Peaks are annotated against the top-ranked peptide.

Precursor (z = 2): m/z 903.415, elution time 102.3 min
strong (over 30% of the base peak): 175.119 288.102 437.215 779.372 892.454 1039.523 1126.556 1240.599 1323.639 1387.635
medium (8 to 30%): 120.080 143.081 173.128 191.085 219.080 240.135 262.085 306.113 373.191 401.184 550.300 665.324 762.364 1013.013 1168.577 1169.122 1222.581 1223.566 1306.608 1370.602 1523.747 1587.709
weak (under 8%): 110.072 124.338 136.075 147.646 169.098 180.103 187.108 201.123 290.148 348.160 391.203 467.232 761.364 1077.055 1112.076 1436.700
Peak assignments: 120.080 -> imm. F | 173.128 -> internal-SI-CO | 175.119 -> y1 | 191.085 -> a2 | 201.123 -> internal-SI | 219.080 -> b2 | 262.085 -> internal-M(+15.99)N | 288.102 -> b3-H2O | 290.148 -> y2 | 306.113 -> b3 | 348.160 -> internal-SIM(+15.99) | 401.184 -> b4-H2O | 437.215 -> y3 | 550.300 -> y4 | 665.324 -> y5 | 761.364 -> y6-H2O | 779.372 -> y6 | 892.454 -> y7 | 1039.523 -> y8 | 1126.556 -> y9 | 1222.581 -> y10-H2O | 1223.566 -> y10-NH3 | 1240.599 -> y10 | 1323.639 -> y11-CH4SO | 1370.602 -> y11-NH3 | 1387.635 -> y11 | 1523.747 -> y13-CH4SO
Candidate: SMSIM(+15.99)NSFINDIFDR, almost certain, 99%
Formula: C77H120N20O26S2
Monoisotopic mass: 1804.8124 Da
Intensity explained: 83%
Bond coverage: 13 of 14
Protein: Histone H2B (TGME49_209910, A0A125YMF5)
Organism: Toxoplasma gondii

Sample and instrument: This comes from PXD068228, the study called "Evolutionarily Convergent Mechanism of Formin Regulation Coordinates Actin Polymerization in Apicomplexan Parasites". The sample is from Toxoplasma gondii ME49. Recorded for this sample: strain: ME49; extract: in-gel tryptic digest. Digestion protease: trypsin. Acquisition was done on Orbitrap Eclipse.